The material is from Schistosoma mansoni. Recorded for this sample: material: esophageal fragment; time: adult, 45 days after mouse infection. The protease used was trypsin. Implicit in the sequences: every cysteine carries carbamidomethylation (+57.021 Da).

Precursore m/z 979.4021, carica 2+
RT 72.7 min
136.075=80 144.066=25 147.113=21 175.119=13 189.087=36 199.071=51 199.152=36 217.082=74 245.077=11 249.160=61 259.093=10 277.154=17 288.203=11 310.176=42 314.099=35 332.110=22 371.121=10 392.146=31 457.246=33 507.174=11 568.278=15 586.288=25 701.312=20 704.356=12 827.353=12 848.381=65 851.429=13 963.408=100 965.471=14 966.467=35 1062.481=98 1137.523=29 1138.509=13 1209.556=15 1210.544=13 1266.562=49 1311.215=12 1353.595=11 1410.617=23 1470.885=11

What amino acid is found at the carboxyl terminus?
The residue is lysine (K).

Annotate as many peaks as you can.
147.113 = y(1) +K, 310.176 = y(2) +Y, 457.246 = y(3) +F, 586.288 = y(4) +E, 701.312 = y(5) +D, 848.381 = y(6) +F, 963.408 = y(7) +D, 1062.481 = y(8) +V, 1209.556 = y(9) +F, 1266.562 = y(10) +G, 1353.595 = y(11) +S, 1410.617 = y(12) +G, 217.082 = b(2) +DT, 332.110 = b(3) +D, 568.278 = y(4)-18, 199.071 = b(2)-18, 314.099 = b(3)-18, 189.087 = a(2), 245.077 = int(DE), 392.146 = int(FDE), 507.174 = int(DFDE), 136.075 = imm(Y)

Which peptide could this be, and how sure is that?
- DTDTDGSGFVDFDEFYK 0.99
Probable co-eluting peptide: YLEEEYIKDLLQNM(ox)GDNFSAEEIR, charge 3, m/z 979.12; its peaks: 175.119 = y(1), 277.154 = b(2), 288.203 = y(2), 704.356 = y(6), 851.429 = y(7), 965.471 = y(8), 1137.523 = y(10)